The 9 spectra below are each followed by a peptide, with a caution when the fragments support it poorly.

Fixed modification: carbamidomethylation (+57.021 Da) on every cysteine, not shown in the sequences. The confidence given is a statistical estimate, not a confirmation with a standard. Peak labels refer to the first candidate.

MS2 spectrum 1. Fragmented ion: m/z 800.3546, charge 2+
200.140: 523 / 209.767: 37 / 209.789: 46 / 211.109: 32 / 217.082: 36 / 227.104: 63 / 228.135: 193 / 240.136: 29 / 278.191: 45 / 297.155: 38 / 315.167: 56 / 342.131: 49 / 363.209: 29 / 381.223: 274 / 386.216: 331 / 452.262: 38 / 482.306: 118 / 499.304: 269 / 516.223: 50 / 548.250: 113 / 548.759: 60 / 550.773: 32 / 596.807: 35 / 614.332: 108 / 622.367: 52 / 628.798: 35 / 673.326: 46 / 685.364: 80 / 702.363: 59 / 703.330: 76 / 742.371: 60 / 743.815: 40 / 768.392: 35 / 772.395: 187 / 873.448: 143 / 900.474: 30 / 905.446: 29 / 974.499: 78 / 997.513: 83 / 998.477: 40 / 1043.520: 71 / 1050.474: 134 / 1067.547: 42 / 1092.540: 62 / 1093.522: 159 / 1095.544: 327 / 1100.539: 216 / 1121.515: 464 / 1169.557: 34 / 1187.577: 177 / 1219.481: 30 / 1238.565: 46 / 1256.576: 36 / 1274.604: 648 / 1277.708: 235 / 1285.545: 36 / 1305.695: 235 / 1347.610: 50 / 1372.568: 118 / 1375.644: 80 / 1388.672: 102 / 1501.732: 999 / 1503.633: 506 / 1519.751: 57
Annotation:
1274.60 → y_13-H3PO4
200.14 → a_2
386.22 → y_3
499.30 → y_4
1100.54 → y_11-H3PO4
228.14 → b_2
772.40 → y_7
1187.58 → y_12-H3PO4
873.45 → y_8
1372.57 → y_13
614.33 → y_5
685.36 → y_6
974.50 → y_9
1043.52 → y_10-H3PO4
315.17 → b_3
297.16 → b_3-H2O
1285.55 → y_12
211.11 → b_2-NH3
550.77 → y_11-H3PO4^2
Leading candidate: NISSGS(ph)TTSADLPNR (confident, 98%)

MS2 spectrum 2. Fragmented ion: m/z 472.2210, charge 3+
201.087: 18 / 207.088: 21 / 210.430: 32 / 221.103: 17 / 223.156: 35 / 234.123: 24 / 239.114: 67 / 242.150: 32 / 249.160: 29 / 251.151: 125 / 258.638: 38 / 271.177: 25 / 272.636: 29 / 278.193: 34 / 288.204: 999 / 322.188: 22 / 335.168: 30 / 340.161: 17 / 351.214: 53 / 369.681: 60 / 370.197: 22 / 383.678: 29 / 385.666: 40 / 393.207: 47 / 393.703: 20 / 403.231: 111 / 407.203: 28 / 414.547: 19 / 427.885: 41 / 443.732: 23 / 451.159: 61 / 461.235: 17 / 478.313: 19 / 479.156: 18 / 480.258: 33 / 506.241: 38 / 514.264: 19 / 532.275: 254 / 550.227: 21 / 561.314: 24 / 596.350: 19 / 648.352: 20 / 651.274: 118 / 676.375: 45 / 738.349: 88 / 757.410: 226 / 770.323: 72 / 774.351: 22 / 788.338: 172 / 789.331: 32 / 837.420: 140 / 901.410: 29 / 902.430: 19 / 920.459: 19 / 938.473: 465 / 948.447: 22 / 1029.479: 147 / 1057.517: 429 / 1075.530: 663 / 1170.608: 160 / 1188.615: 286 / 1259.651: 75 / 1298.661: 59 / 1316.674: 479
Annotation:
288.20 → y_2
1075.53 → y_9-H3PO4
938.47 → y_8-H3PO4
1188.62 → y_10-H3PO4
532.28 → y_4
1029.48 → b_10-H3PO4
837.42 → y_7-H3PO4
251.15 → int LH
403.23 → y_3
738.35 → y_6-H3PO4
1259.65 → y_11-H3PO4
239.11 → int HT
369.68 → y_6-H3PO4^2
393.21 → b_8-H3PO4^2
223.16 → int LH-CO
480.26 → b_5
242.15 → b_3
335.17 → y_5^2
271.18 → y_2-NH3
561.31 → b_6-H2O
322.19 → int ALH
648.35 → b_7-H3PO4
514.26 → y_4-H2O
221.10 → int HT-H2O
Leading candidate: GALHTVS(ph)HEDIR (confident, 99%)

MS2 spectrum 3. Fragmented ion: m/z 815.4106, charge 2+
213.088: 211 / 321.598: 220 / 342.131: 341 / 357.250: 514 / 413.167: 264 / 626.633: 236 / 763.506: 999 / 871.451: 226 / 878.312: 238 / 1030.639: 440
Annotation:
763.51 → y_7
357.25 → y_3
1030.64 → y_10-H3PO4
342.13 → b_3-H2O
413.17 → b_4-H2O
213.09 → b_2-H2O
Leading candidate: ETEAAPTS(ph)PPIVPLK (possible, 50%); ETEAAPT(ph)SPPIVPLK (unlikely, 10%)
Localization is not certain.

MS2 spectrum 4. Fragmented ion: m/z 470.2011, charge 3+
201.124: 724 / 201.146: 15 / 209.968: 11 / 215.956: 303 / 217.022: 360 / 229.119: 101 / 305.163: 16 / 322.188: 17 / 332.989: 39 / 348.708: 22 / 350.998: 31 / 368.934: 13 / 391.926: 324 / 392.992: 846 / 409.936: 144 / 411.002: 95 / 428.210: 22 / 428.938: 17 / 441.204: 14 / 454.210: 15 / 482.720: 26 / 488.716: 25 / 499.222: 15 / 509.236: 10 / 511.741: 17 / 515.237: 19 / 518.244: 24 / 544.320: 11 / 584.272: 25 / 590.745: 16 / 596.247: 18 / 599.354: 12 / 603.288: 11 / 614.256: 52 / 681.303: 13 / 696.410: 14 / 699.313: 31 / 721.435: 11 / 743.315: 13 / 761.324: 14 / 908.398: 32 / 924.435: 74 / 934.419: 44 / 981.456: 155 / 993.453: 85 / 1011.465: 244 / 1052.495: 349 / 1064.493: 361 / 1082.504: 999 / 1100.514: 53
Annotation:
1082.50 → y_9-H3PO4
201.12 → a_2
1011.47 → y_8-H3PO4
229.12 → b_2
924.44 → y_7-H3PO4
699.31 → y_5
428.21 → y_6^2
322.19 → y_2
305.16 → y_2-NH3
590.75 → y_9^2
681.30 → y_5-H2O
Leading candidate: DLASS(ph)RDDFFR (possible, 60%); DLAS(ph)SRDDFFR (unlikely, 35%)
Localization is not certain.

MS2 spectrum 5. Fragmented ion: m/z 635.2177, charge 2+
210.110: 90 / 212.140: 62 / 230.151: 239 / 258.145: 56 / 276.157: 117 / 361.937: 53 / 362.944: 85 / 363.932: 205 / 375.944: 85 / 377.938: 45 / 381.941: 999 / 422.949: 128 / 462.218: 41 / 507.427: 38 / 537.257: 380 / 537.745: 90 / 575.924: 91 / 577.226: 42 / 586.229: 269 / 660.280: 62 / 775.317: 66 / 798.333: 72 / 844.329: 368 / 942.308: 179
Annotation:
586.23 → prec-H3PO4^2
230.15 → b_2
942.31 → y_8-H3PO4
276.16 → y_2
775.32 → y_7-H3PO4
212.14 → b_2-H2O
660.28 → y_6-H3PO4
258.15 → y_2-H2O
462.22 → y_4
Leading candidate: TKS(ph)DES(ph)GEEK (probable, 95%)

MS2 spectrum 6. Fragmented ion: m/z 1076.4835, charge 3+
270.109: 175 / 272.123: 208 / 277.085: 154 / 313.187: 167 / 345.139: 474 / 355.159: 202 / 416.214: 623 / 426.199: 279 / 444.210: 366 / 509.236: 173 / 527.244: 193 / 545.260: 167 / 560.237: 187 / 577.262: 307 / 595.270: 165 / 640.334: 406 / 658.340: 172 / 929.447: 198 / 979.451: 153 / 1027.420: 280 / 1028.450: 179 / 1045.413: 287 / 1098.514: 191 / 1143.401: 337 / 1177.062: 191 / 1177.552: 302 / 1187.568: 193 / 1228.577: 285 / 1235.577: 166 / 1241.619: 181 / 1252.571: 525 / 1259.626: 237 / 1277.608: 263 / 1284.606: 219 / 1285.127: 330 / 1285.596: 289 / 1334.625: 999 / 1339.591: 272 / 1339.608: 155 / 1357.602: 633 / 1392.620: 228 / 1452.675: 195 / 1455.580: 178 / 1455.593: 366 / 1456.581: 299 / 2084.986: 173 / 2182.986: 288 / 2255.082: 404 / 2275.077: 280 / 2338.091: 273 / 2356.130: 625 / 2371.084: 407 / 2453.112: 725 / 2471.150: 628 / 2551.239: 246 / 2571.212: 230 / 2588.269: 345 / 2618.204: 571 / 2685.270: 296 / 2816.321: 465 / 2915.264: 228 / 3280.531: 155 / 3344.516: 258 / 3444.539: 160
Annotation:
1357.60 → y_12-H3PO4
416.21 → a_5
345.14 → b_4
2371.08 → y_22-H3PO4
640.33 → b_7-H2O
444.21 → b_5
1143.40 → y_9
1456.58 → y_12 13C
426.20 → b_5-H2O
1392.62 → y_25^2
272.12 → int DGV
527.24 → b_6-H2O
1455.58 → y_12
270.11 → b_3-H2O
658.34 → b_7
313.19 → int PSK
545.26 → b_6
595.27 → y_5-H3PO4
Leading candidate: ATDGVTLTGINQTGDQSLPSKPSS(ph)VSS(ph)YEK (unlikely, 25%); ATDGVTLTGINQTGDQSLPSKPSS(ph)VS(ph)SYEK (unlikely, 20%); ATDGVTLTGINQTGDQSLPSKPS(ph)SVS(ph)SYEK (unlikely, 20%); ATDGVTLTGINQTGDQSLPSKPS(ph)SVSS(ph)YEK (unlikely, 15%)
Localization is not certain.

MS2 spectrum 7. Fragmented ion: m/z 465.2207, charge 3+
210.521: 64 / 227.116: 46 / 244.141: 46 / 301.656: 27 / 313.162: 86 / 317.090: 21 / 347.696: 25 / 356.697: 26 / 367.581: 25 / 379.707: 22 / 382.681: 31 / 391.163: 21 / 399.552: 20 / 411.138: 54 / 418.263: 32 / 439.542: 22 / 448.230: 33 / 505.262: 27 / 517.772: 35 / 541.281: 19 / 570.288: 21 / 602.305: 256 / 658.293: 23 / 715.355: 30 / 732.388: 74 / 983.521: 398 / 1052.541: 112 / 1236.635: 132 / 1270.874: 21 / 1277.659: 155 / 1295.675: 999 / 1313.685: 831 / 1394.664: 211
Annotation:
983.52 → y_8
602.31 → y_5
1052.54 → y_9-H3PO4
313.16 → b_3-H3PO4
411.14 → b_3
244.14 → b_2
227.12 → b_2-NH3
517.77 → b_9-H3PO4^2
448.23 → y_3
301.66 → y_5^2
379.71 → y_6^2
Leading candidate: SRS(ph)PQRPGWSR (confident, 99%)

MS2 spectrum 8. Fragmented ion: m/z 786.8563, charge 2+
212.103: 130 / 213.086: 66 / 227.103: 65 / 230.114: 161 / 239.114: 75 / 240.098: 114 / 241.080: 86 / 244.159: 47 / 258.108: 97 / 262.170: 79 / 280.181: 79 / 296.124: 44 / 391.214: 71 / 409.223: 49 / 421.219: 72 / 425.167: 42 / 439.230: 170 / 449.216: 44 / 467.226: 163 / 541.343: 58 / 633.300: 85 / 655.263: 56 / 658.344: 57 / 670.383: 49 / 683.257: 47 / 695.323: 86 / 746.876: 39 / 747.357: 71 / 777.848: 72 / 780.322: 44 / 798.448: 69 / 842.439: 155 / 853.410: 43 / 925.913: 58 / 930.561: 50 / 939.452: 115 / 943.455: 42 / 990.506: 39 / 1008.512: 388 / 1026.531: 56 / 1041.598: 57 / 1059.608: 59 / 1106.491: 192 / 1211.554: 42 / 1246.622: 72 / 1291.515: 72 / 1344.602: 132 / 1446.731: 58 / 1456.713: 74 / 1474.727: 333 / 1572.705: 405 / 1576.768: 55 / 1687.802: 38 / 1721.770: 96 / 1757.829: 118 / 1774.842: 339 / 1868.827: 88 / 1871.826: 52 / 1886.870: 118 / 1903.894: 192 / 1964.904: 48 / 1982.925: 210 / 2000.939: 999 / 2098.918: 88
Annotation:
1572.71 → prec
1008.51 → y_10-H3PO4
1106.49 → y_10
439.23 → a_4
467.23 → b_4
842.44 → y_8
1344.60 → y_12
633.30 → b_6-H3PO4
1246.62 → y_12-H3PO4
777.85 → prec-H2O^2
655.26 → b_12-H2O^2
449.22 → b_4-H2O
Leading candidate: IDTHPS(ph)PSHSSTVK (probable, 90%)

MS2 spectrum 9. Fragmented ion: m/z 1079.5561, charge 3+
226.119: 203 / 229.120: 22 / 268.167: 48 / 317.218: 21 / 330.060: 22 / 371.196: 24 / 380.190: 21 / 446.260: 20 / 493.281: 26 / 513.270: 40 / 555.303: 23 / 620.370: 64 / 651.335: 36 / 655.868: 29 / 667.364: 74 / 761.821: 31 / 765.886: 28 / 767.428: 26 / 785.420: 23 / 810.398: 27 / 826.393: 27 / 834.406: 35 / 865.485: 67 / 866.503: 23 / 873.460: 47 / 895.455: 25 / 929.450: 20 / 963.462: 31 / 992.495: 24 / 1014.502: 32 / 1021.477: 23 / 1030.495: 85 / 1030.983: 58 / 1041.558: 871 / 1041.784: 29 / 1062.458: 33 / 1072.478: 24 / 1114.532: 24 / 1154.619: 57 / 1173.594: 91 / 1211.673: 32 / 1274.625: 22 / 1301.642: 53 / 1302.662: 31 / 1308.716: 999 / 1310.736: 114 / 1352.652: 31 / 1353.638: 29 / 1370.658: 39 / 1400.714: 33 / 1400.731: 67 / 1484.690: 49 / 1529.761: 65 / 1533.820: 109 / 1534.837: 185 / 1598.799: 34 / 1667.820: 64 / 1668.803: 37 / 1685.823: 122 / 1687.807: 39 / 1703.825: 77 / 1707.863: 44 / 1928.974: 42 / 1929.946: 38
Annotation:
1308.72 → y_13
1041.56 → y_10
226.12 → int PQ
1685.82 → b_16-H2O
1533.82 → y_15
1173.59 → b_11
1703.83 → b_16
865.49 → b_9-H3PO4
1400.73 → b_13
1529.76 → b_14
1154.62 → y_11
1301.64 → b_12
268.17 → int PGL
873.46 → y_8
1707.86 → y_17
1928.97 → b_18
513.27 → b_6
651.34 → b_12^2
1598.80 → b_15-H2O
1211.67 → y_12
963.46 → b_9
767.43 → y_15^2
229.12 → int VE
380.19 → int PQPG
317.22 → y_3
446.26 → y_4
Leading candidate: SPSAGILRT(ph)PIQVESSPQPGLPAGEQLEGLK (possible, 45%); S(ph)PSAGILRTPIQVESSPQPGLPAGEQLEGLK (unlikely, 30%); SPS(ph)AGILRTPIQVESSPQPGLPAGEQLEGLK (unlikely, 10%)
Localization is not certain.

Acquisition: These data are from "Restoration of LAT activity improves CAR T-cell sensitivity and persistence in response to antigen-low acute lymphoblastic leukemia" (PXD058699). In terms of species, the sample is from Homo sapiens. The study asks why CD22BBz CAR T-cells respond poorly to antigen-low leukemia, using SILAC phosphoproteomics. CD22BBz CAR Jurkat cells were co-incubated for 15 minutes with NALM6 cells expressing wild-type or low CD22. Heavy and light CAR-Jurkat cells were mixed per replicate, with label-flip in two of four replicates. The peptides come from proteins digested with trypsin. Data acquired on Q Exactive HF-X. Processing: isotope clusters collapsed and converted to charge 1; other peaks left as measured.